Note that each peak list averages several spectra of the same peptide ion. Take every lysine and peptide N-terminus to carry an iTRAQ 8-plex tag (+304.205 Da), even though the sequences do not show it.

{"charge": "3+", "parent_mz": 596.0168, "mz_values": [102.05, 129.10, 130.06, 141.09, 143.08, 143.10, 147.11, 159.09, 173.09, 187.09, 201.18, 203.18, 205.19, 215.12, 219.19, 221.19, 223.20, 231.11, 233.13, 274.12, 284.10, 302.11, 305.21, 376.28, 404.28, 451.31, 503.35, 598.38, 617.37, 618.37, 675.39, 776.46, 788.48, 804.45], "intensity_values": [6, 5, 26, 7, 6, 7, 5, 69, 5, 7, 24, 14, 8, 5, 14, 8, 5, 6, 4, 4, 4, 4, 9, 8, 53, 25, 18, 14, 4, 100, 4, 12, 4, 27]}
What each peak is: 102.05: imm(E); 143.08: internal AA; 159.09: imm(W); 274.12: internal DW-CO; 302.11: internal DW; 305.21: intact tag; 376.28: a(1); 404.28: b(1); 451.31: y(1); 503.35: b(2); 598.38: y(2); 618.37: b(3); 776.46: a(4); 804.45: b(4)
Best candidate: VVDWLAAEFK
Reliability: near certain
Theoretical neutral mass: 1785.0286 Da
Matched intensity: 68%
Bond coverage: 6 of 9
Source protein: Heat shock 70 kDa protein 6, chloroplastic (HSP70-6, Q9STW6)
Residues: 307-316
Organism: Arabidopsis thaliana

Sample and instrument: Sample source (organism): Arabidopsis thaliana. Method used for fragmentation: HCD.